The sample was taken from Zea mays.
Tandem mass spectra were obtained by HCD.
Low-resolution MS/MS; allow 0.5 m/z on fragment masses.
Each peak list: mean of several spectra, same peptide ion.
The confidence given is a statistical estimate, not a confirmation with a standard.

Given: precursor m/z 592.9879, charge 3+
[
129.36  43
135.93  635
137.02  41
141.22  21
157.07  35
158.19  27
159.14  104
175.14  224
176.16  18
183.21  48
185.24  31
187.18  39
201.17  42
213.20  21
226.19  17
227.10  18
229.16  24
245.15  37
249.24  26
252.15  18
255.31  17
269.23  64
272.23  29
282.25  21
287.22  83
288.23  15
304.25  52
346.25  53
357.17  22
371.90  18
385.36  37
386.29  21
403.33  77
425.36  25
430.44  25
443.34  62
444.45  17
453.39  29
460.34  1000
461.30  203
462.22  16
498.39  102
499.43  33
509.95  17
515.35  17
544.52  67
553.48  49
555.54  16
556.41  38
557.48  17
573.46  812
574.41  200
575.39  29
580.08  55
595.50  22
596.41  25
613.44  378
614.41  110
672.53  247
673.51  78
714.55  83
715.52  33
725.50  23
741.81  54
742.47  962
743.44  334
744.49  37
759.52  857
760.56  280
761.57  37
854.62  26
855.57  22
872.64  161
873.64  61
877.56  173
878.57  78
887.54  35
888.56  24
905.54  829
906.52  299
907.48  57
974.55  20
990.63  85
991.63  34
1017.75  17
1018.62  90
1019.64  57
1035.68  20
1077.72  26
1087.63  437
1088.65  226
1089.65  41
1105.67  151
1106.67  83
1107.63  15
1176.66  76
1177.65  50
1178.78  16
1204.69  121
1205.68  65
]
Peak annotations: 175.14 is y1 +R; 304.25 is y2 +E; 403.33 is y3 +V; 460.34 is y4 +G; 573.46 is y5 +L; 672.53 is y6 +V; 759.52 is y7 +S; 872.64 is y8 +L; 1035.68 is y9 +Y; 272.23 is b2 +RD; 498.39 is b4 +LL; 613.44 is b5 +D; 742.47 is b6 +E; 905.54 is b7 +Y; 453.39 is b7++; 1018.62 is b8 +L; 1105.67 is b9 +S; 553.48 is b9++; 1204.69 is b10 +V; 443.34 is y4-NH3; 556.41 is y5-NH3; 854.62 is y8-H2O; 595.50 is b5-H2O; 596.41 is b5-NH3; 887.54 is b7-H2O; 1087.63 is b9-H2O; 714.55 is a6; 877.56 is a7; 990.63 is a8; 287.22 is y2-NH3 or y5++; 444.45 is y4-NH3 M+1; 461.30 is y4 M+1; 499.43 is b4 M+1; 557.48 is y5-NH3 M+1; 574.41 is y5 M+1; 614.41 is b5 M+1; 673.51 is y6 M+1; 743.44 is b6 M+1; 760.56 is y7 M+1; 873.64 is y8 M+1; 888.56 is b7-H2O M+1; 906.52 is b7 M+1; 1019.64 is b8 M+1; 1088.65 is b9-H2O M+1; 1106.67 is b9 M+1; 1205.68 is b10 M+1
Proposed sequence: RDLLDEYLSVLGVER - high
PTMs: none; Formula: C78H129N21O26; Calculated monoisotopic mass: 1775.9418 Da; Explained intensity: 79%; Order not fixed by the main ion series: R1-D2